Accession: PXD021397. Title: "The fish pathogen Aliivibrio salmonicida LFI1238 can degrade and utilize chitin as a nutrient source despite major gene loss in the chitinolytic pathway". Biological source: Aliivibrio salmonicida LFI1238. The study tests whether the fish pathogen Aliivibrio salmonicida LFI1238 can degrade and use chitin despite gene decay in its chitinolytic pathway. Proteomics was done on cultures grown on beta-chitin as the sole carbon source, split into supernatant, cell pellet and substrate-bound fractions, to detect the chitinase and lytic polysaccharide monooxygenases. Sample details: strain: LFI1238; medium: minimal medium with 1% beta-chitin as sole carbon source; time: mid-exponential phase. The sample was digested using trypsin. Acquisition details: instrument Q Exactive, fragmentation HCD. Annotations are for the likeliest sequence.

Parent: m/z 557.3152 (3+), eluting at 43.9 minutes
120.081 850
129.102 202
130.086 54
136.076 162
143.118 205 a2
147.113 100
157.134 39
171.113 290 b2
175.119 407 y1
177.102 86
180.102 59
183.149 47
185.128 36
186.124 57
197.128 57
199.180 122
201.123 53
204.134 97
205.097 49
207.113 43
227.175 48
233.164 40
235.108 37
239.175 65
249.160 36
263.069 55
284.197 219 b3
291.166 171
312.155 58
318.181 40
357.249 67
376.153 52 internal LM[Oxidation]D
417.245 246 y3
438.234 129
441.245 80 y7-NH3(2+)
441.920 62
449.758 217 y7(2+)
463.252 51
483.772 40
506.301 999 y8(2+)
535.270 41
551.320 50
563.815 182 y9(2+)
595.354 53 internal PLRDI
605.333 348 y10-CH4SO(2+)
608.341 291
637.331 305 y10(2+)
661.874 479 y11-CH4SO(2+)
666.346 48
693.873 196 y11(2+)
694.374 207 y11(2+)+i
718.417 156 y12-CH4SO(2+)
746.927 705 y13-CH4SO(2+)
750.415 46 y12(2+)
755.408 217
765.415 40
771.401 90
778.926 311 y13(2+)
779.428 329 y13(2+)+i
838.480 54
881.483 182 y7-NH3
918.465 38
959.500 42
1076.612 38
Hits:
#1 IGLLM[Oxidation]DIPLRDIER, 99%
Monoisotopic mass: 1668.9233 Da; Precursor mass error: +0.3 ppm; Matched intensity: 61%; Source protein: DNA-directed RNA polymerase subunit beta' (rpoC, B6ENR2); Position in protein: 124-137; Species: Aliivibrio salmonicida; Neutral mass: 1668.924 Da
Likely also present: TKENIGAGFFGLFSGK (3+), giving 147.113 (y1) | 204.134 (y2) | 291.166 (y3) | 438.234 (y4) | 551.320 (y5) | 608.341 (y6) | 755.408 (y7) | 771.401 (b8) | 918.465 (b9) | 959.500 (y9)